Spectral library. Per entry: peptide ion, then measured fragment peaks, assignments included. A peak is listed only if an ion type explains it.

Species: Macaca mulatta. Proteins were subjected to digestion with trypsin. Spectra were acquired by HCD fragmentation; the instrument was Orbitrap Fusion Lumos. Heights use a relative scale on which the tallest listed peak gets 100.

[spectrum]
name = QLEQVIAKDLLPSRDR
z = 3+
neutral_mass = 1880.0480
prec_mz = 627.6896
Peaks
175.118; 19 "y1"
214.154; 15 "a2"
224.139; 5 "b2-H2O"
242.150; 5 "b2"
258.108; 4 "internal-EQ"
315.165; 6 "internal-AKD"
371.191; 8 "b3"
428.754; 16 "y7++"
482.227; 7 "b4-NH3"
581.296; 5 "b5-NH3"
585.831; 19 "y10++"
613.301; 5 "y5-NH3"
621.686; 63 "p-H2O+++"
622.018; 100 "p-NH3+++"
630.327; 7 "y5"
642.375; 29 "y11++"
691.907; 20 "y12++"
747.429; 6 "y13-NH3++"
755.938; 14 "y13++"
820.458; 37 "y14++"
877.000; 7 "y15++"
1008.540; 4 "b9-NH3"
ID confidence: 99%

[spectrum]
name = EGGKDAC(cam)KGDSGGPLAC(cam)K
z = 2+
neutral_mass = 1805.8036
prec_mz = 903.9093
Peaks
147.112; 8 "y1"
186.123; 12 "internal-GK"
289.133; 10 "y2-H2O"
290.117; 11 "y2-NH3"
307.145; 65 "y2"
378.182; 39 "y3"
469.206; 29 "b5-H2O"
487.214; 11 "b5"
558.247; 18 "b6"
588.316; 28 "y5"
702.368; 13 "y7"
718.294; 12 "b7"
789.392; 33 "y8"
828.361; 13 "b8-H2O"
839.393; 13 "y17++"
846.379; 13 "b8"
894.903; 100 "p-H2O++"
961.441; 53 "y10"
1018.427; 32 "b10"
1089.538; 31 "y11"
1201.506; 15 "b13-H2O"
1249.572; 20 "y12"
1320.598; 26 "y13"
1411.621; 14 "b15-H2O"
1429.626; 18 "b15"
1435.631; 25 "y14"
1482.657; 18 "b16-H2O"
1500.687; 24 "b16"
ID confidence: 99%